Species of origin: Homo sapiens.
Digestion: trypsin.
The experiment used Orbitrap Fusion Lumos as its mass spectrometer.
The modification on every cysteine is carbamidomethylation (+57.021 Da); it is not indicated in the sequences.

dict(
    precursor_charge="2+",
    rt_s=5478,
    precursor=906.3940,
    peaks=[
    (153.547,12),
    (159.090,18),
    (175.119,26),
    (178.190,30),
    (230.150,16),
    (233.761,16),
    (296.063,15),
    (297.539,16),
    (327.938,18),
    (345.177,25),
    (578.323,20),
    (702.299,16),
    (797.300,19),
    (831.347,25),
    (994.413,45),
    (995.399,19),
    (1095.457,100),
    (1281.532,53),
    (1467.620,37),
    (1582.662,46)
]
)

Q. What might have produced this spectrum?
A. TKDWWTYEFCYGR
Estimated probability: 99%
Next best: nothing close

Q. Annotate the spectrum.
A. y8+ = 1095.457; y9+ = 1281.532; y11+ = 1582.662; y7+ = 994.413; y10+ = 1467.620; y1+ = 175.119; b3+ = 345.177; y6+ = 831.347; imm(W) = 159.090; b2+ = 230.150; y5+ = 702.299

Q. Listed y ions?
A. y1, y5, y6, y7, y8, y9, y10 and y11.

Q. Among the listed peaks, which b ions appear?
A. b2 and b3.